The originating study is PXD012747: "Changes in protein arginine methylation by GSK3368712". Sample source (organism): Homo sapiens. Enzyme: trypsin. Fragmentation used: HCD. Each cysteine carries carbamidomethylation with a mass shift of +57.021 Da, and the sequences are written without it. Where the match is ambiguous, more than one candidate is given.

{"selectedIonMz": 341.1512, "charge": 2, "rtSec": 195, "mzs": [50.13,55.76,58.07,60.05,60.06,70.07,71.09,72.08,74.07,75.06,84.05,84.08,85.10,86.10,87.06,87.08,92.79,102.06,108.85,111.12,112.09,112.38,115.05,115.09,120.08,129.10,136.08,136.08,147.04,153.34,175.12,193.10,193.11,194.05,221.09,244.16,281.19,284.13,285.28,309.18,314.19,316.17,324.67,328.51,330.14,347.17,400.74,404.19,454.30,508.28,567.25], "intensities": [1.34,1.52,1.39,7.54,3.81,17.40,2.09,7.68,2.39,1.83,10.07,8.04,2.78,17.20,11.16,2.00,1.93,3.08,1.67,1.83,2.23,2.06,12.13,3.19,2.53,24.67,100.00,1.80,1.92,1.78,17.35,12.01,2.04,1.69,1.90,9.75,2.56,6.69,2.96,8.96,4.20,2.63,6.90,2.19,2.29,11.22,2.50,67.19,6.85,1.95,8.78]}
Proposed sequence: GGYGGDR [likely]
Neutral mass: 680.288 Da
Peaks accounted for: y1 175.12 | y3 347.17 | y4 404.19 | y5 567.25 | y5++ 284.13 | b2 115.05 | y3-NH3 330.14 | a2 87.06 | GY-CO internal 193.10 | GY internal 221.09 | immonium R-NH3 112.09 | immonium Y 136.08